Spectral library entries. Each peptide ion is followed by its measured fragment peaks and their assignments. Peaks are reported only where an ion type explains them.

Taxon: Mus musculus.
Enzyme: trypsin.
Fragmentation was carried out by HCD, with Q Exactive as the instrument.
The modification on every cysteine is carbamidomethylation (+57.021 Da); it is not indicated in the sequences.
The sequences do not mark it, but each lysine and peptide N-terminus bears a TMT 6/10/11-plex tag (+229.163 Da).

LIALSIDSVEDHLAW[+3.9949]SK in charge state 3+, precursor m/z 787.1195
110.072,999 = immonium H
157.134,31 = int IA-28
159.113,47 = int SV-28
173.129,68 = int LS-28
185.129,40 = int IA
187.108,30 = int SV
201.124,72 = int LS
223.155,106 = y2-18^2
225.098,132 = int DH-28
229.119,52 = int ID
230.170,758 = intact tag
251.150,145 = int HL
253.093,178 = int DH
298.140,43 = int SID-18
315.259,167 = a1
316.150,78 = int SID
343.254,430 = b1
364.125,83 = int EDH-18
366.177,71 = int DHL
376.276,278 = y1
382.136,86 = int EDH
428.344,60 = a2
445.297,29 = y2-18
456.338,334 = b2
463.308,492 = y2
527.376,485 = b3
612.465,31 = a4
636.355,182 = y3-17
640.460,376 = b4
653.382,342 = y3
706.409,49 = y4-18
709.481,211 = b5-18
724.419,687 = y4
727.492,324 = b5
761.919,69 = b12^2
822.566,98 = b6-18
837.504,276 = y5
840.577,54 = b6
955.603,261 = b7
974.563,58 = y6
1024.625,119 = b8-18
1042.635,115 = b8
1123.696,50 = b9-18
1270.747,41 = b10
1385.774,146 = b11
Certainty: high, 90%

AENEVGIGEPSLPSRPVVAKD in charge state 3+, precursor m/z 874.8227
102.056,49 = immonium E
157.097,70 = int VG
167.082,99 = int PS-18
169.134,32 = int PV-28
185.092,70 = int PS
197.129,55 = int PV
230.170,999 = intact tag
244.093,58 = int EN
273.212,184 = a1
301.207,217 = b1
402.256,86 = a2
430.251,337 = b2
491.304,115 = y2
544.294,133 = b3
562.341,141 = y3
590.849,65 = y9-17^2
599.361,81 = y9^2
599.859,102 = y9^2+i
645.342,201 = a4
661.409,86 = y4
673.336,607 = b4
744.410,76 = a5
747.947,650 = y12^2
772.404,253 = b5
829.426,427 = b6
840.979,73 = y14^2
841.476,102 = y14^2+i
857.530,385 = y6
868.816,52 = precursor-18^3
869.153,107 = precursor-17^3
914.516,61 = a7
926.033,157 = y16^2
942.509,219 = b7
975.565,120 = y17^2
999.529,131 = b8
1128.576,301 = b9
1180.687,132 = y9-17
1494.872,94 = y12
Certainty: very high, 99%